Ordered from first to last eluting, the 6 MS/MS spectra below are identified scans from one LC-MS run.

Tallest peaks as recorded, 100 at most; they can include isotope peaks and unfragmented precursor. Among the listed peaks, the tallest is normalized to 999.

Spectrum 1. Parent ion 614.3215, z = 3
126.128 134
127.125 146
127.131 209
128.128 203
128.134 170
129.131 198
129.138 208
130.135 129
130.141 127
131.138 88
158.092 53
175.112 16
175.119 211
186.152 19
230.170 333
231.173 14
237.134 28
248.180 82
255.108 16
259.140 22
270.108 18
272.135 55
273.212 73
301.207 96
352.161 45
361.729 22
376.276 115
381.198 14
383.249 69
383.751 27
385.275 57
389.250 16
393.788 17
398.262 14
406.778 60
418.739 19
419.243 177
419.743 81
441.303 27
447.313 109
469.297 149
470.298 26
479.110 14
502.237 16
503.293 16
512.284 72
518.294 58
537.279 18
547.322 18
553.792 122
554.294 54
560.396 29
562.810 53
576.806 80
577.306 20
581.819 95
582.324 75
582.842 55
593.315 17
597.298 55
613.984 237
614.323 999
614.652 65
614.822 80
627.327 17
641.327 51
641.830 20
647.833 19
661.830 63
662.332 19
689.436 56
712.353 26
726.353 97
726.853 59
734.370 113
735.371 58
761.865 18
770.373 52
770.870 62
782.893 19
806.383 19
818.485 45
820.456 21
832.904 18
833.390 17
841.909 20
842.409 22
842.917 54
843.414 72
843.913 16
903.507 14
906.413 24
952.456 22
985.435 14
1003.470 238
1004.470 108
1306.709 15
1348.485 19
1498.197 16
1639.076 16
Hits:
  [TMT6plex]-APAPRDPGDSEELTR as its M+1 isotope | 99%
Cleavages seen: 11 of 14 | Source protein: Uncharacterized protein C1orf198 (C1orf198, Q9H425) | Protein positions: 79-93 | Measured neutral mass: 1839.943 Da (M+1 peak)
Peak assignments:
126.13 → reporter ion
127.13 → reporter ion
127.13 → reporter ion
128.13 → reporter ion
128.13 → reporter ion
129.13 → reporter ion
129.14 → reporter ion
130.14 → reporter ion
130.14 → reporter ion
131.14 → reporter ion
158.09 → y1-NH3
175.12 → y1
230.17 → cleaved tag
231.17 → cleaved tag M+1
259.14 → y2-NH3
270.11 → internal DPG
272.14 → internal RD
273.21 → a1
301.21 → b1
361.73 → b5++
389.25 → y3
398.26 → b2
419.24 → b6++
419.74 → b6++ M+1
441.30 → a3
469.30 → b3
470.30 → b3 M+1
502.24 → y9++
518.29 → y4
537.28 → internal PAPRD
553.79 → b9++
554.29 → b9++ M+1
613.98 → parent+++
614.32 → parent+++ M+1
614.65 → parent+++ M+2
661.83 → b11++
662.33 → b11++ M+1
726.35 → b12++
726.85 → b12++ M+1
734.37 → y6
735.37 → y6 M+1
761.87 → y14-NH3++
770.37 → y14++
770.87 → y14++ M+1
782.89 → b13++
820.46 → b6-NH3
906.41 → y8
1003.47 → y9
1004.47 → y9 M+1

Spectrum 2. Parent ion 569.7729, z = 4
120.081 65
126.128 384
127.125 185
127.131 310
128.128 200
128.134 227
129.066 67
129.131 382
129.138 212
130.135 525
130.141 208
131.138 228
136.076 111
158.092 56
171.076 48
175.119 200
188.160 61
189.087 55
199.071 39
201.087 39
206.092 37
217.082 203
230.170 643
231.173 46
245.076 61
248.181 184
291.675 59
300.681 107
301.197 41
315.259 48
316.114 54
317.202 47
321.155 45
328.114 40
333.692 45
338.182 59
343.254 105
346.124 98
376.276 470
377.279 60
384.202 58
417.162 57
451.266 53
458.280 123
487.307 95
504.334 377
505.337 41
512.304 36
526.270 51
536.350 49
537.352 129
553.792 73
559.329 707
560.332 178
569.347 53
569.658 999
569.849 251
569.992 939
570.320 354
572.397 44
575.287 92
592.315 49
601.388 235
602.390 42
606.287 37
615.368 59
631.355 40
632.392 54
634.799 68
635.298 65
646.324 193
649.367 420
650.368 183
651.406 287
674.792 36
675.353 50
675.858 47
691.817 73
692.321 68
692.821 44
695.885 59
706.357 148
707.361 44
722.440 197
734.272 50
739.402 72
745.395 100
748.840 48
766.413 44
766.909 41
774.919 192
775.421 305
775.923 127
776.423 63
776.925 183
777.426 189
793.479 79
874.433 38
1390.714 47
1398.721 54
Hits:
  [TMT6plex]-IDM[Oxidation]SSNNGC[Carbamidomethyl]MRDPTLYR as its M+1 isotope | 90%
Cleavages seen: 11 of 16 | Source protein: Bifunctional glutamate/proline--tRNA ligase (EPRS1, P07814) | Protein positions: 342-358 | Measured neutral mass: 2275.062 Da (M+1 peak)
Peak assignments:
126.13 → reporter ion
127.13 → reporter ion
127.13 → reporter ion
128.13 → reporter ion
128.13 → reporter ion
129.13 → reporter ion
129.14 → reporter ion
130.14 → reporter ion
130.14 → reporter ion
131.14 → reporter ion
136.08 → imm(Y)
158.09 → y1-NH3
175.12 → y1
230.17 → cleaved tag
231.17 → cleaved tag M+1
315.26 → a1
321.16 → y2-NH3
338.18 → y2
343.25 → b1
451.27 → y3
458.28 → b2
526.27 → y8++
606.29 → y9++
631.36 → y5-H2O
634.80 → y10++
635.30 → y10++ M+1
649.37 → y5
650.37 → y5 M+1
691.82 → y11++
692.32 → y11++ M+1
692.82 → y11++ M+2
748.84 → y12++

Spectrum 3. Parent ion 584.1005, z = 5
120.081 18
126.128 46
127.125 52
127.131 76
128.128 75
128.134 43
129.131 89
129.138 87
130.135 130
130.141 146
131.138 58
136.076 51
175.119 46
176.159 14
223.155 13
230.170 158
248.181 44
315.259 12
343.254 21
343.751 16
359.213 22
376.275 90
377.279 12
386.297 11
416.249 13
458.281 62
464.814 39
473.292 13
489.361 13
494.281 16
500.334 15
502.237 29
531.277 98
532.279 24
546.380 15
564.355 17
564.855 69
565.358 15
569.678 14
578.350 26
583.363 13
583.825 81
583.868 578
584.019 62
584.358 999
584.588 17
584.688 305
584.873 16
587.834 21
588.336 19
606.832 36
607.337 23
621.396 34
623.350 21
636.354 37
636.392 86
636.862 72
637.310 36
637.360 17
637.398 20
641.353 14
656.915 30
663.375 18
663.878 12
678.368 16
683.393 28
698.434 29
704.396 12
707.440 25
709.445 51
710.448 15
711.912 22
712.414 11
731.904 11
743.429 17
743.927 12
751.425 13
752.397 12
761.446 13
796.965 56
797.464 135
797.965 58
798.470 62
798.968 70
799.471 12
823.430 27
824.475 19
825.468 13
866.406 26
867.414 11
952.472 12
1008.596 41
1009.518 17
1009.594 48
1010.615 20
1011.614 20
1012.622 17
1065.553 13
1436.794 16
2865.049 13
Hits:
  [TMT6plex]-YEDTQHILC[Carbamidomethyl]HLNITM[Oxidation]PPC[Carbamidomethyl]AK[TMT6plex] as its M+1 isotope | 85%
Cleavages seen: 5 of 19 | Source protein: Ankyrin-1 (ANK1, P16157) | Protein positions: 1349-1368 | Measured neutral mass: 2915.466 Da (M+1 peak)
Peak assignments:
126.13 → reporter ion
127.13 → reporter ion
127.13 → reporter ion
128.13 → reporter ion
128.13 → reporter ion
129.13 → reporter ion
129.14 → reporter ion
130.14 → reporter ion
130.14 → reporter ion
131.14 → reporter ion
136.08 → imm(Y)
230.17 → cleaved tag
376.28 → y1
377.28 → y1 M+1
494.28 → a2
502.24 → b6++
637.31 → b3
704.40 → y4
866.41 → b5
867.41 → b5 M+1

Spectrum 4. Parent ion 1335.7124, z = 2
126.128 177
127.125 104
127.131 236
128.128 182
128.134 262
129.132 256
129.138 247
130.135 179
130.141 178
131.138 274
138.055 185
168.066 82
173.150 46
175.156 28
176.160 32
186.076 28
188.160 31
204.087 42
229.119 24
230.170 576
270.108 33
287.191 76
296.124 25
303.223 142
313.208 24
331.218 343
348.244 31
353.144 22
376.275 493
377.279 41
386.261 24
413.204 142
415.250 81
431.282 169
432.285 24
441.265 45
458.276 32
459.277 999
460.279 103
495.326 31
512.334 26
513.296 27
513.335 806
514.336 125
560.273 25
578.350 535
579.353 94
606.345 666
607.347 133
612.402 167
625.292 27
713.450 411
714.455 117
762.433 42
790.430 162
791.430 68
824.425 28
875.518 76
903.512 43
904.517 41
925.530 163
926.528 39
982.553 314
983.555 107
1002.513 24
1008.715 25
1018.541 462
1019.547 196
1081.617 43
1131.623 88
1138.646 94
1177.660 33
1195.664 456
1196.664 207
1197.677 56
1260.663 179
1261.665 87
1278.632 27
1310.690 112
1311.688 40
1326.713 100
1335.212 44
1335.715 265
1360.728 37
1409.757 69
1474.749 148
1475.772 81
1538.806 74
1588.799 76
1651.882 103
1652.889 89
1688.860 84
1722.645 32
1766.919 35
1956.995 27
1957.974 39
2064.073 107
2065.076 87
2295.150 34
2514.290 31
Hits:
  [TMT6plex]-TQFPSLDIEVDGGVGPDTVHK[TMT6plex] as its M+1 isotope | 99%
Cleavages seen: 18 of 20 | Source protein: Ribulose-phosphate 3-epimerase (RPE, Q96AT9) | Protein positions: 165-185 | Measured neutral mass: 2669.410 Da (M+1 peak)
Peak assignments:
126.13 → reporter ion
127.13 → reporter ion
127.13 → reporter ion
128.13 → reporter ion
128.13 → reporter ion
129.13 → reporter ion
129.14 → reporter ion
130.14 → reporter ion
130.14 → reporter ion
131.14 → reporter ion
229.12 → internal LD
230.17 → cleaved tag
270.11 → internal GPD
303.22 → a1
331.22 → b1
376.28 → y1
377.28 → y1 M+1
413.20 → internal PSLD
431.28 → a2
432.29 → a2 M+1
441.27 → b2-H2O
459.28 → b2
460.28 → b2 M+1
495.33 → y2-H2O
513.34 → y2
514.34 → y2 M+1
578.35 → a3
579.35 → a3 M+1
606.35 → b3
607.35 → b3 M+1
612.40 → y3
713.45 → y4
714.46 → y4 M+1
762.43 → a5
790.43 → b5
791.43 → b5 M+1
875.52 → a6
903.51 → b6
904.52 → b6 M+1
925.53 → y6
926.53 → y6 M+1
982.55 → y7
983.56 → y7 M+1
1018.54 → b7
1019.55 → b7 M+1
1081.62 → y8
1131.62 → b8
1138.65 → y9
1177.66 → y10-H2O
1195.66 → y10
1196.66 → y10 M+1
1197.68 → y10 M+2
1260.66 → b9
1261.67 → b9 M+1
1310.69 → y11
1311.69 → y11 M+1
1335.21 → parent++
1335.72 → parent++ M+1
1409.76 → y12
1474.75 → b11
1538.81 → y13
1588.80 → b13
1651.88 → y14
1652.89 → y14 M+1
1766.92 → y15
2064.07 → y18
2065.08 → y18 M+1

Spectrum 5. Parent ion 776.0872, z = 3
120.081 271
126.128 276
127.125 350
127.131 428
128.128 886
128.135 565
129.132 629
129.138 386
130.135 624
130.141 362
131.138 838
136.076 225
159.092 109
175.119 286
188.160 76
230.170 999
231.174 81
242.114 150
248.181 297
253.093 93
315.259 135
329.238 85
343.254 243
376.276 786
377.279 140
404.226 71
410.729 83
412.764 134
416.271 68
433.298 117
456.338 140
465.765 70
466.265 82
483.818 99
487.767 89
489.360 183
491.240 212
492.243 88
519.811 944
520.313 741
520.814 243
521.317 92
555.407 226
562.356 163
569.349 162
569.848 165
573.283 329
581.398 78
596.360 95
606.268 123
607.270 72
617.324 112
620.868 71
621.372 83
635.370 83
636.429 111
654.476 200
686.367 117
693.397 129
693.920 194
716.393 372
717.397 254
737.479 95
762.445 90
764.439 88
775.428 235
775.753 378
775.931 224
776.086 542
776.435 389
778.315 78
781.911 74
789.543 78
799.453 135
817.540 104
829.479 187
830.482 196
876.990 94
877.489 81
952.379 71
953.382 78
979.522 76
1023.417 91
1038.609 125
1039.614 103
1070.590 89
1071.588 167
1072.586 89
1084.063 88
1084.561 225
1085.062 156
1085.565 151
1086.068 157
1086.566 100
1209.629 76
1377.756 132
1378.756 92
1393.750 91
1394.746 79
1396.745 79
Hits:
  [TMT6plex]-NNDLLYRDLSQAMWK[TMT6plex] as its M+1 isotope | 99%
Cleavages seen: 9 of 14 | Source protein: Unconventional myosin-Ib (MYO1B, O43795) | Protein positions: 530-544 | Measured neutral mass: 2325.240 Da (M+1 peak)
Peak assignments:
126.13 → reporter ion
127.13 → reporter ion
127.13 → reporter ion
128.13 → reporter ion
128.14 → reporter ion
129.13 → reporter ion
129.14 → reporter ion
130.14 → reporter ion
130.14 → reporter ion
131.14 → reporter ion
136.08 → imm(Y)
159.09 → imm(W)
230.17 → cleaved tag
231.17 → cleaved tag M+1
376.28 → y1
377.28 → y1 M+1
562.36 → y2
573.28 → b3
617.32 → b8++
686.37 → b4
693.40 → y3
764.44 → y4
775.75 → parent+++
776.09 → parent+++ M+1
799.45 → b5
876.99 → y12++
877.49 → y12++ M+1
979.52 → y6

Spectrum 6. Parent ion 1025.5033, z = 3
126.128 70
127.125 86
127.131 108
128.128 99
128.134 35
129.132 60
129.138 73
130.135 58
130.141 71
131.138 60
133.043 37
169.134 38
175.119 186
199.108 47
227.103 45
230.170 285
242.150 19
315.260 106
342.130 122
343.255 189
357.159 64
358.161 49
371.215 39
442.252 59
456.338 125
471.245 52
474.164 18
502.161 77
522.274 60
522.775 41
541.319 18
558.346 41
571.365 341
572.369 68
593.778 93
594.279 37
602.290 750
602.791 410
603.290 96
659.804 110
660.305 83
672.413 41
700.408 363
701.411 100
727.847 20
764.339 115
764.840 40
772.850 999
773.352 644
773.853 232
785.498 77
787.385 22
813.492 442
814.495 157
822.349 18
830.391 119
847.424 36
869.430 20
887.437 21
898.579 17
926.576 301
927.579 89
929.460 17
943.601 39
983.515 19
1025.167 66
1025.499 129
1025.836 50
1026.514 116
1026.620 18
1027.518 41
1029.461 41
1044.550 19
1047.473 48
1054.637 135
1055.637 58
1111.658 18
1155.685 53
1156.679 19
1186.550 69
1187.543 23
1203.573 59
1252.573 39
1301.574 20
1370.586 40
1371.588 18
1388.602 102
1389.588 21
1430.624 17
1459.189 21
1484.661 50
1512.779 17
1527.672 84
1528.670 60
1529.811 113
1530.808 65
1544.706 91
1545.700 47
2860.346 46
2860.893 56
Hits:
  [TMT6plex]-ILDELLQTC[Carbamidomethyl]VDPEDC[Carbamidomethyl]PVC[Carbamidomethyl]EVAGRR as its M+1 isotope | 99%
Cleavages seen: 15 of 23 | Source protein: von Willebrand factor (VWF, P04275) | Protein positions: 1182-1205 | Measured neutral mass: 3073.488 Da (M+1 peak)
Peak assignments:
126.13 → reporter ion
127.13 → reporter ion
127.13 → reporter ion
128.13 → reporter ion
128.13 → reporter ion
129.13 → reporter ion
129.14 → reporter ion
130.14 → reporter ion
130.14 → reporter ion
131.14 → reporter ion
133.04 → imm(C(cam))
175.12 → y1
199.11 → internal PE-CO
227.10 → internal PE
230.17 → cleaved tag
242.15 → internal LQ
315.26 → a1
342.13 → internal DPE
343.26 → b1
357.16 → internal C[Carbamidomethyl]PV
358.16 → internal LDE
371.22 → y3-NH3
442.25 → y4-NH3
456.34 → b2
471.25 → internal LDEL
502.16 → internal PEDC[Carbamidomethyl]
522.27 → y9++
522.78 → y9++ M+1
541.32 → y5-NH3
558.35 → y5
571.37 → b3
572.37 → b3 M+1
593.78 → y10-NH3++
594.28 → y10-NH3++ M+1
602.29 → y10++
602.79 → y10++ M+1
603.29 → y10++ M+2
659.80 → y11++
660.31 → y11++ M+1
672.41 → a4
700.41 → b4
701.41 → b4 M+1
764.34 → y13-NH3++
764.84 → y13-NH3++ M+1
772.85 → y13++
773.35 → y13++ M+1
773.85 → y13++ M+2
785.50 → a5
813.49 → b5
814.50 → b5 M+1
830.39 → y7-NH3
847.42 → y7
898.58 → a6
926.58 → b6
927.58 → b6 M+1
929.46 → y8-NH3
1025.17 → parent+++
1025.50 → parent+++ M+1
1025.84 → parent+++ M+2
1054.64 → b7
1055.64 → b7 M+1
1155.69 → b8
1156.68 → b8 M+1
1186.55 → y10-NH3
1187.54 → y10-NH3 M+1
1203.57 → y10
1301.57 → y11-NH3
1430.62 → y12-NH3
1512.78 → b11-NH3
1527.67 → y13-NH3
1528.67 → y13-NH3 M+1
1529.81 → b11
1530.81 → b11 M+1
1544.71 → y13
1545.70 → y13 M+1

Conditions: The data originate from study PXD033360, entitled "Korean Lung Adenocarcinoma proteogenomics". The sample was obtained from Homo sapiens. Sample conditions: material: lung tissue; clinical group: never-smoker lung adenocarcinoma without EGFR or ALK alteration; extract: tryptic peptides, high-pH reversed-phase fraction, global proteome; fraction: 10. Cleavage enzyme: trypsin. Peptides were fragmented with HCD and the spectra were recorded on Q Exactive.